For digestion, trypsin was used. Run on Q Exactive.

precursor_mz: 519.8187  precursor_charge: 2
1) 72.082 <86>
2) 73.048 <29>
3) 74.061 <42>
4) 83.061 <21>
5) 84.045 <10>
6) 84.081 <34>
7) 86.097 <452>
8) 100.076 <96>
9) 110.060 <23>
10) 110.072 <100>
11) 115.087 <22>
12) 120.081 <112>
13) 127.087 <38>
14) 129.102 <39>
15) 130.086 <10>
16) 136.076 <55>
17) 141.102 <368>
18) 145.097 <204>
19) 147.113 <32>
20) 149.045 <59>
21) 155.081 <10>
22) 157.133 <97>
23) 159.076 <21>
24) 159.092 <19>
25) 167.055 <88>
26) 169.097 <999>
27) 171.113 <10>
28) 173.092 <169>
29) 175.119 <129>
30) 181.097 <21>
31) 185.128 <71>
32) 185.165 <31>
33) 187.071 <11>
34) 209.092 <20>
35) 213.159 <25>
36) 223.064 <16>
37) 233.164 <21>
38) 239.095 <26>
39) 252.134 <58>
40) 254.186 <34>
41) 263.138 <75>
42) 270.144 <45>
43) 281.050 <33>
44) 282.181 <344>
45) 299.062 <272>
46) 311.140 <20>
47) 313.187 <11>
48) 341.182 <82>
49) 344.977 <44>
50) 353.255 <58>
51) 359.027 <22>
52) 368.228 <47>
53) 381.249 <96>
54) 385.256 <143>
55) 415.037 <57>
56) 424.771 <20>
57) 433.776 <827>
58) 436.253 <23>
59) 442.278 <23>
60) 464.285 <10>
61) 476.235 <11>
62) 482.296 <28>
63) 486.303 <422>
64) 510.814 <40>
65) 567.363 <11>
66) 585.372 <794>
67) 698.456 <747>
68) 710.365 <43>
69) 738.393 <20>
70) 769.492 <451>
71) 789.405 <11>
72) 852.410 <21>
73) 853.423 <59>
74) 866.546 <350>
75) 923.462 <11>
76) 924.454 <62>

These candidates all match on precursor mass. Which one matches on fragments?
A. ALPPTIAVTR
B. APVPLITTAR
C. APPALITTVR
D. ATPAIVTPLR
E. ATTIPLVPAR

Which one? D, ATPAIVTPLR. Compare the matched b and y ions: 3 for A, 2 for B, 2 for C, 11 for D and 5 for E.

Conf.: 99%
Marked peaks: {"immonium V": 72.082, "immonium T": 74.061, "immonium L/I": 86.097, "int(PA-CO)": 141.102, "a2": 145.097, "b2-H2O": 155.081, "int(AI-CO)": 157.133, "int(PA)": 169.097, "b2": 173.092, "y1": 175.119, "int(AI)": 185.128, "int(IV-CO)": 185.165, "int(IV)": 213.159, "b3-H2O": 252.134, "b3": 270.144, "int(PAI)": 282.181, "a4": 313.187, "b4": 341.182, "y3-NH3": 368.228, "int(PAIV)": 381.249, "y3": 385.256, "y8-H2O 2+": 424.771, "y8 2+": 433.776, "b5-H2O": 436.253, "int(PAIVT)": 482.296, "y4": 486.303, "precursor-H2O 2+": 510.814, "y5-H2O": 567.363, "y5": 585.372, "y6": 698.456, "y7": 769.492, "y8": 866.546}